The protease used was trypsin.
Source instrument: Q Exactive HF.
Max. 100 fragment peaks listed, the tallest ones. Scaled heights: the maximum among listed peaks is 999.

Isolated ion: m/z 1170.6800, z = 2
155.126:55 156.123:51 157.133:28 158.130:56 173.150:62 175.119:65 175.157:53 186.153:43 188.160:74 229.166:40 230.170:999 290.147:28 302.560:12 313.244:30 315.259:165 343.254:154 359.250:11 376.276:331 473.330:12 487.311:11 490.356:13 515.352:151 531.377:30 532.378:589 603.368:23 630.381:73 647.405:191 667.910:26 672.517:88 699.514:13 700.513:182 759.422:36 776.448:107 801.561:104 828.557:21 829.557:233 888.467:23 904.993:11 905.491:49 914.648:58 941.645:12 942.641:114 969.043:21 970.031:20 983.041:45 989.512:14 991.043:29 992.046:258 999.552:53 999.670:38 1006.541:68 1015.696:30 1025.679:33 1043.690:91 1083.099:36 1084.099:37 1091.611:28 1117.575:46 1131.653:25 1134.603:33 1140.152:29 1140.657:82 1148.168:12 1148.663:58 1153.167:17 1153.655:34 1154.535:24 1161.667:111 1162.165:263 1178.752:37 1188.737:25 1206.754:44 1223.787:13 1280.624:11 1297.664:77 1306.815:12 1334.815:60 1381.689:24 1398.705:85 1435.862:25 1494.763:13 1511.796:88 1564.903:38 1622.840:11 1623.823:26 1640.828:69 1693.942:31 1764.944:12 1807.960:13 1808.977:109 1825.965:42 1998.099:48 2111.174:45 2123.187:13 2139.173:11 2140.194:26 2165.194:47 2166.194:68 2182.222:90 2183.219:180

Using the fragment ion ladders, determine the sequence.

Given a precursor m/z of 1170.6800 and a charge of 2+, the neutral mass equals 2339.345 Da.

y ions: C-terminus first, starting mass water plus a proton (19.018):
y1 376.276: +357.258 = K(+229.16)
y2 532.378: +156.102 = R
y3 647.405: +115.027 = D
y4 776.448: +129.043 = E
y5 905.491: +129.043 = E
y6 1006.541: +101.050 = T
y7 1134.603: +128.062 = Q
y8 1297.664: +163.061 = Y
y9 1398.705: +101.041 = T
y10 1511.796: +113.091 = L/I
y11 1640.828: +129.032 = E
y12 1998.099: +357.271 = K(+229.16)
The gap from the last y ion to the whole peptide (MH+) is 342.25, which corresponds to L/I with the terminal +229.16

b series, N-terminal end first, starting from the mass of a proton (1.007):
b1 343.254: +342.247 = L/I with the terminal +229.16
b2 700.513: +357.259 = K(+229.16)
b3 829.557: +129.044 = E
b4 942.641: +113.084 = L/I
b5 1043.690: +101.049 = T
b6 1206.754: +163.064 = Y
b7 1334.815: +128.061 = Q
b8 1435.862: +101.047 = T
b9 1564.903: +129.041 = E
b10 1693.942: +129.039 = E
b11 1808.977: +115.035 = D
Remaining mass between the last b ion and MH+ - H2O: 513.37 = a gap (could be K(+229.16) + R, in either order)

The sequence assigned to this spectrum is (tmt)-IK(tmt)ELTYQTEEDRK(tmt), and its computed mass is 2339.331 Da. Telling L from I takes more than these masses.

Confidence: 99%
Peaks accounted for: {"cleaved tag": 230.170, "y2": 532.378, "y1": 376.276, "precursor-NH3^2": 1162.165, "b3": 829.557, "y3": 647.405, "b2": 700.513, "a1": 315.259, "b1": 343.254, "y2-NH3": 515.352, "b4": 942.641, "precursor-H2O^2": 1161.667, "b11": 1808.977, "y4": 776.448, "a3": 801.561, "b5": 1043.690, "y10": 1511.796, "a2": 672.517, "y9": 1398.705, "y8": 1297.664, "y3-NH3": 630.381, "y11": 1640.828, "y6": 1006.541, "b7": 1334.815, "a4": 914.648, "y12^2": 999.552, "y5": 905.491, "y12": 1998.099, "y7-NH3": 1117.575, "b12^2": 983.041, "b6": 1206.754, "b9": 1564.903, "a6": 1178.752, "y4-NH3": 759.422, "y7": 1134.603, "b5-H2O": 1025.679, "b10": 1693.942, "a5": 1015.696, "y12-NH3^2": 991.043, "b7^2": 667.910, "y11-NH3": 1623.823, "b8": 1435.862, "b6-H2O": 1188.737, "y9-NH3": 1381.689, "y5-NH3": 888.467, "y6-NH3": 989.512, "y10-NH3": 1494.763, "a7": 1306.815, "y11-H2O": 1622.840, "y8-NH3": 1280.624, "b11^2": 904.993, "y1-NH3": 359.250, "K(tmt)E internal": 487.311}